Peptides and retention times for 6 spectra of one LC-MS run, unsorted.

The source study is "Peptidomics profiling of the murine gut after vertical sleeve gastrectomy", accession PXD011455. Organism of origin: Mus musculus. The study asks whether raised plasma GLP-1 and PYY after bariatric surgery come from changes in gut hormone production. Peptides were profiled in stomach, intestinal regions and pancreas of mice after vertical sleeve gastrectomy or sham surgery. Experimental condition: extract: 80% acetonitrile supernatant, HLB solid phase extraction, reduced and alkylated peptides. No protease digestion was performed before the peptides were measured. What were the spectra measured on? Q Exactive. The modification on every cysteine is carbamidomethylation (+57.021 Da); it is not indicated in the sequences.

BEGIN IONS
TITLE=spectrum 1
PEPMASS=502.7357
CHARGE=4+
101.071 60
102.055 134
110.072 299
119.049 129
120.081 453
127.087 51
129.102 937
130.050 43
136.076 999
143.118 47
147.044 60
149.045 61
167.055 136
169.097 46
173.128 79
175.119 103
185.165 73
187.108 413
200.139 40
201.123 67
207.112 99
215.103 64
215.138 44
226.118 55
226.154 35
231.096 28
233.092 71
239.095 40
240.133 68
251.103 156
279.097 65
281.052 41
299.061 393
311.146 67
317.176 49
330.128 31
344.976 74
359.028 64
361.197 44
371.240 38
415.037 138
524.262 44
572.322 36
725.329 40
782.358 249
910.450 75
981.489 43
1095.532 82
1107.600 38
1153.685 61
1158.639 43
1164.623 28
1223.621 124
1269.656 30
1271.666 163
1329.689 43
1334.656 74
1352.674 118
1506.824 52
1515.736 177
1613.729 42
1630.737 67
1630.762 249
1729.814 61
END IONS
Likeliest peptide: YDVDYEKNAKGSNYWR, probability 99%
Identified fragments: {"immonium E": 102.055, "immonium Y": 136.076, "y_1": 175.119, "a_2": 251.103, "b_2": 279.097, "y_4-NH3++": 311.146, "int. DVD": 330.128, "y_2": 361.197, "y_3": 524.262, "y_5": 725.329, "y_6": 782.358, "y_7": 910.450, "y_8": 981.489, "y_9": 1095.532, "y_10": 1223.621, "y_11-H2O": 1334.656, "y_11": 1352.674, "y_12": 1515.736, "y_13-NH3": 1613.729, "y_13": 1630.762, "y_14": 1729.814}
RT (min): 37.0

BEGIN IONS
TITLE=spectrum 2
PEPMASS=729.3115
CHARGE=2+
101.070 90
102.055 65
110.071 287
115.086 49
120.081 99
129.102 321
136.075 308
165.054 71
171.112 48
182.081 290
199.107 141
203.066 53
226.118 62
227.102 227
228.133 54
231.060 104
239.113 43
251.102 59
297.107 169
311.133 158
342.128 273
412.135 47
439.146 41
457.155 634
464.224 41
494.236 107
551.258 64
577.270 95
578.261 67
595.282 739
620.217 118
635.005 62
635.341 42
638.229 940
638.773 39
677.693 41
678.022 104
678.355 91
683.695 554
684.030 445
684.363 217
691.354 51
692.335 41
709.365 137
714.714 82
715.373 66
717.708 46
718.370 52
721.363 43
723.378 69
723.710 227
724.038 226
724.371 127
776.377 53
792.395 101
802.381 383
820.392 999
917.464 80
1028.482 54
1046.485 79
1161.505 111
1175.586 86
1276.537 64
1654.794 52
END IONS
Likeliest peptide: LNEHTPQPEDDY, probability 99%
Identified fragments: {"immonium Q": 101.070, "immonium E": 102.055, "immonium H": 110.071, "immonium Y": 136.075, "int. TP-CO": 171.112, "y_1": 182.081, "int. TP": 199.107, "int. DD-CO": 203.066, "int. PQ": 226.118, "int. PE": 227.102, "b_2": 228.133, "int. DD": 231.060, "int. HT": 239.113, "y_2": 297.107, "int. PED": 342.128, "y_3": 412.135, "int. PEDD": 457.155, "int. HTPQ": 464.224, "b_4": 494.236, "b_5-H2O": 577.270, "b_5-NH3": 578.261, "b_5": 595.282, "y_5-H2O": 620.217, "y_5": 638.229, "b_11++": 638.773, "b_6": 692.335, "a_7": 792.395, "b_7-H2O": 802.381, "b_7": 820.392, "b_9-H2O": 1028.482, "b_9": 1046.485, "b_10": 1161.505, "b_11": 1276.537}
RT (min): 33.8

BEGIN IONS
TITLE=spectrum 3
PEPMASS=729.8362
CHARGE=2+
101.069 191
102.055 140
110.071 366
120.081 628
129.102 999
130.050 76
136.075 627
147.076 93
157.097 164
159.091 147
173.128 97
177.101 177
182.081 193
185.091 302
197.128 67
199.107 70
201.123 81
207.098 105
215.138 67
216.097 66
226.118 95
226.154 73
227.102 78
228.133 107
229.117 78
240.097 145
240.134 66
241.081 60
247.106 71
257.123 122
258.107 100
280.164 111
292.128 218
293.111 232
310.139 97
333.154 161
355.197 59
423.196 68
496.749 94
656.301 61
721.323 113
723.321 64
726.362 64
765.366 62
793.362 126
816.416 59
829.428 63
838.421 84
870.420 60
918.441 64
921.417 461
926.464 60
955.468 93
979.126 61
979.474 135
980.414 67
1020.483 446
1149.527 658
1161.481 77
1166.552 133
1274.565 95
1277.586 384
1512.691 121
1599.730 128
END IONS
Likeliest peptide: PSLGWDHQVEQY, probability 99%
Identified fragments: {"immonium Q": 101.069, "immonium E": 102.055, "immonium H": 110.071, "immonium Y": 136.075, "a_2": 157.097, "immonium W": 159.091, "int. SL-CO": 173.128, "y_1": 182.081, "b_2": 185.091, "int. SL": 201.123, "int. QV": 228.133, "int. VE": 229.117, "int. EQ-H2O": 240.097, "int. EQ": 258.107, "b_3-H2O": 280.164, "y_2-H2O": 292.128, "y_2-NH3": 293.111, "y_2": 310.139, "b_4": 355.197, "b_6": 656.301, "parent-NH3++": 721.323, "a_7": 765.366, "b_7": 793.362, "b_8": 921.417, "b_9": 1020.483, "b_10": 1149.527, "y_9": 1161.481, "y_10": 1274.565, "b_11": 1277.586}
RT (min): 47.9

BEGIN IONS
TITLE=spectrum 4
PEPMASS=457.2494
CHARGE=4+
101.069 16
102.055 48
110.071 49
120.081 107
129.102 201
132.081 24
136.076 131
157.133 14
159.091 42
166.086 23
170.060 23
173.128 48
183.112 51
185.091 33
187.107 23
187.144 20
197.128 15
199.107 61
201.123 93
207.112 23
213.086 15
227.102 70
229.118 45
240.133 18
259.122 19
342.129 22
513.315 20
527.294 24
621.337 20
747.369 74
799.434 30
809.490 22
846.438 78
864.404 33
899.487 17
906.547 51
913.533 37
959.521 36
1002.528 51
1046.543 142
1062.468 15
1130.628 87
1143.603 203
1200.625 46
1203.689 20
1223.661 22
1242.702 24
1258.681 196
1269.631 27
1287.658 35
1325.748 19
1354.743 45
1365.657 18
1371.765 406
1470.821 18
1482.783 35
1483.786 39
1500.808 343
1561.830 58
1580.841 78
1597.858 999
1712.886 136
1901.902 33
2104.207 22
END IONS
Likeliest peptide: IDPEIQKIRTAEREQ, probability 99%
Identified fragments: {"immonium Q": 101.069, "immonium E": 102.055, "int. DP-CO": 185.091, "int. PE-CO": 199.107, "a_2": 201.123, "int. DP": 213.086, "int. PE": 227.102, "b_2": 229.118, "int. DPE": 342.129, "y_10-NH3++": 621.337, "y_13++": 799.434, "y_8": 1002.528, "y_9": 1130.628, "y_10": 1258.681, "y_11-NH3": 1354.743, "y_11": 1371.765, "y_12-NH3": 1483.786, "y_12": 1500.808, "y_13-NH3": 1580.841, "y_13": 1597.858, "y_14": 1712.886}
RT (min): 33.5

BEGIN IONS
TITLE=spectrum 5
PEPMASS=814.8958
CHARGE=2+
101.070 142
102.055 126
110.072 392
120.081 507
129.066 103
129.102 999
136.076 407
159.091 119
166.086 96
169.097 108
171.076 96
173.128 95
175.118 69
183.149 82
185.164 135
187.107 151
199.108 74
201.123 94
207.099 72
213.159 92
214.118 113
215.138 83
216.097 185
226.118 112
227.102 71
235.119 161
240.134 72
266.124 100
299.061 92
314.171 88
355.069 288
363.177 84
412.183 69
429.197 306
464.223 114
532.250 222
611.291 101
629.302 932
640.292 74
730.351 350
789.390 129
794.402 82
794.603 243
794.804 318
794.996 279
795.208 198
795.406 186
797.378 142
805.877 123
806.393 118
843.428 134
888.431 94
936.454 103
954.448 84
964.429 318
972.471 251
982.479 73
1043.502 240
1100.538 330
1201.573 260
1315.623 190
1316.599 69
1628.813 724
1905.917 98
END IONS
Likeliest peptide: VDVNTGAELTPHQTF, probability 99%
Identified fragments: {"immonium Q": 101.070, "immonium E": 102.055, "immonium H": 110.072, "immonium F": 120.081, "y_1": 166.086, "a_2": 187.107, "b_3": 314.171, "int. PHQ": 363.177, "int. TPHQ": 464.223, "y_4": 532.250, "y_5-H2O": 611.291, "y_5": 629.302, "b_7-NH3": 640.292, "y_6": 730.351, "parent-NH3++": 806.393, "y_7": 843.428, "y_8": 972.471, "b_10-H2O": 982.479, "y_9": 1043.502, "y_10": 1100.538, "y_11": 1201.573, "y_12": 1315.623}
RT (min): 47.9

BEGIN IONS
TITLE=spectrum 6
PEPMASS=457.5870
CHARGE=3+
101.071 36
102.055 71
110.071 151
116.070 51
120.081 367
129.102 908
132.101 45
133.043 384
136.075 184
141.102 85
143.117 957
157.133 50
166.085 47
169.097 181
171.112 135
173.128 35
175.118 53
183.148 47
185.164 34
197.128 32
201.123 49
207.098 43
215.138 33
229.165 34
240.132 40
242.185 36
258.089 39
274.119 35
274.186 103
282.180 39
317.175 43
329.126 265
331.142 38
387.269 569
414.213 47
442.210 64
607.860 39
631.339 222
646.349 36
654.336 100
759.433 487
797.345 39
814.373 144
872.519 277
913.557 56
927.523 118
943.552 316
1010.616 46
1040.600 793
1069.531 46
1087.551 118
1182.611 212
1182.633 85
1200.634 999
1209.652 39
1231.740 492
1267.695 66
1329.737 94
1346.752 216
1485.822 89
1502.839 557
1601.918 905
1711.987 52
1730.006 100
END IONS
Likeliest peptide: GICPAIKEDVRL, probability 99%
Identified fragments: {"immonium E": 102.055, "y_1": 132.101, "immonium C(cam)": 133.043, "int. PA-CO": 141.102, "a_2": 143.117, "int. PA": 169.097, "b_2": 171.112, "int. IK": 242.185, "int. CP": 258.089, "int. IC": 274.119, "int. PAI": 282.180, "int. CPA": 329.126, "b_3": 331.142, "y_3": 387.269, "int. ICPA": 442.210, "y_5": 631.339, "y_6": 759.433, "y_7": 872.519, "y_8": 943.552, "y_9": 1040.600, "y_10-H2O": 1182.633, "y_10": 1200.634}
RT (min): 43.0